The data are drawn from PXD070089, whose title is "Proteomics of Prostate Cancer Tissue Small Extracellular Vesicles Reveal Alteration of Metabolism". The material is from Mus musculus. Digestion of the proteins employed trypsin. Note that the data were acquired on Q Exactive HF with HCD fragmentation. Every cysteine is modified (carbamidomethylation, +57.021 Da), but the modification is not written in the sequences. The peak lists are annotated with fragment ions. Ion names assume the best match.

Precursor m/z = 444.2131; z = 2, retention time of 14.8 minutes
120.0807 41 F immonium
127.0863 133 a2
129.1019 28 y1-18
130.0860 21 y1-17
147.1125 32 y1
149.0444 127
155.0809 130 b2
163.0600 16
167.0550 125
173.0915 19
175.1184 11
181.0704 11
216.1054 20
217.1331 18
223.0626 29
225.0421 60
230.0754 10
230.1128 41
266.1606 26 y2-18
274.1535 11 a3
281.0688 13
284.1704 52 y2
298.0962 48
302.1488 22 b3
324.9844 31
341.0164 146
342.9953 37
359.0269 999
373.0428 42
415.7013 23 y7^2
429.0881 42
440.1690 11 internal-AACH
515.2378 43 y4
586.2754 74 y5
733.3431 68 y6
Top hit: GPFAACHK
ID confidence: almost certain
Mods: only the fixed ones | Chemical formula: C39H58N12O10S | Cleavages seen: 6 of 7 | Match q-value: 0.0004 | Neutral mass: 886.412 Da | Order taken from the database: A5-C6